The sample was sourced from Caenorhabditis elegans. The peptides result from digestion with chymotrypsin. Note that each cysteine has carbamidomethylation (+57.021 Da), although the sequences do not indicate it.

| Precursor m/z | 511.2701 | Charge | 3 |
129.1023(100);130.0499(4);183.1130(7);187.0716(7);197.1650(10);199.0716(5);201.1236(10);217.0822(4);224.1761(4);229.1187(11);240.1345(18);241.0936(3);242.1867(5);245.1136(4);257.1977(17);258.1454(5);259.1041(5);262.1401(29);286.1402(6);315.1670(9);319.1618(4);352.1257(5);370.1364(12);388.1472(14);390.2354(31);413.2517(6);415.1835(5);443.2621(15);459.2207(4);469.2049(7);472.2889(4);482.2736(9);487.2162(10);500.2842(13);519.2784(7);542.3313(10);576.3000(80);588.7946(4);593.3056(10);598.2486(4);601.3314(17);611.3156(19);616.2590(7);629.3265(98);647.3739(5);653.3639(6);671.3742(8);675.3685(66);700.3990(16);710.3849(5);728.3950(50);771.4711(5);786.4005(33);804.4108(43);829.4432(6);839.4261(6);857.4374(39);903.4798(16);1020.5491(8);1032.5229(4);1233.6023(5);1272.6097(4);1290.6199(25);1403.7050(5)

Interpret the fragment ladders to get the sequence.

Since the precursor at m/z 511.2701 has charge 3+, its neutral mass is 1530.788 Da.

y ladder as read from the C-terminus, with water plus a proton (19.018) as the base:
y2 262.1401: +243.1223 = a gap (could be D + K, or R + S, in either order)
y3 390.2354: +128.0953 = K
y4 519.2784: +129.0430 = E
y5 576.3000: +57.0216 = G
y6 675.3685: +99.0685 = V
y7 804.4108: +129.0423 = E
y8 903.4798: +99.0690 = V
y9 1032.5229: +129.0431 = E
y ion 1233.6023: +201.0794 = a gap (could be N + S, in either order)
y ion 1290.6199: +57.0176 = G
y ion 1403.7050: +113.0851 = L/I
Between the last y ion and the whole peptide (MH+): 128.09 = K

b ladder, starting at 1.007 for a proton, read from the N-terminus:
b2 242.1867: +241.1794 = a gap (could be K + L/I, in either order)
b ion 413.2517: +171.0650 = a gap (could be G + N, in either order)
b ion 500.2842: +87.0325 = S
b ion 629.3265: +129.0423 = E
b ion 728.3950: +99.0685 = V
b ion 857.4374: +129.0424 = E

From b 413.2517, y 1233.6023 and the neutral mass: 114.05 = a gap consistent with N, or G + G

Partial sequence: KLG<gap 114.05>SEVEVGEK<gap 243.1223>. Each L may be isoleucine.

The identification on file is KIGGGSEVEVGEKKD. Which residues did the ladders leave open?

The gap of 114.05 is GG, calculated 114.043.
The gap of 243.1223 is KD, calculated 243.122.
The whole peptide comes to 1530.789 Da, against 1530.788 measured.

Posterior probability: 99%
Peaks accounted for: 187.0716 -> GE internal, 199.0716 -> SE-H2O internal, 201.1236 -> EV-CO internal, 217.0822 -> SE internal, 224.1761 -> b2-H2O, 229.1187 -> EV internal, 240.1345 -> EK-H2O internal, 242.1867 -> b2, 245.1136 -> y2-NH3, 257.1977 -> KK internal, 258.1454 -> EK internal, 259.1041 -> GGGS internal, 262.1401 -> y2, 286.1402 -> EVG internal, 315.1670 -> b7²⁺, 390.2354 -> y3, 413.2517 -> b5, 415.1835 -> EVGE internal, 443.2621 -> GEKK internal, 472.2889 -> a6, 482.2736 -> b6-H2O, 500.2842 -> b6, 519.2784 -> y4, 576.3000 -> y5, 588.7946 -> y11²⁺, 601.3314 -> a7, 611.3156 -> b7-H2O, 629.3265 -> b7, 675.3685 -> y6, 700.3990 -> a8, 710.3849 -> b8-H2O, 728.3950 -> b8, 786.4005 -> y7-H2O, 804.4108 -> y7, 829.4432 -> a9, 839.4261 -> b9-H2O, 857.4374 -> b9, 903.4798 -> y8, 1032.5229 -> y9, 1233.6023 -> y12, 1272.6097 -> y13-H2O, 1290.6199 -> y13, 1403.7050 -> y14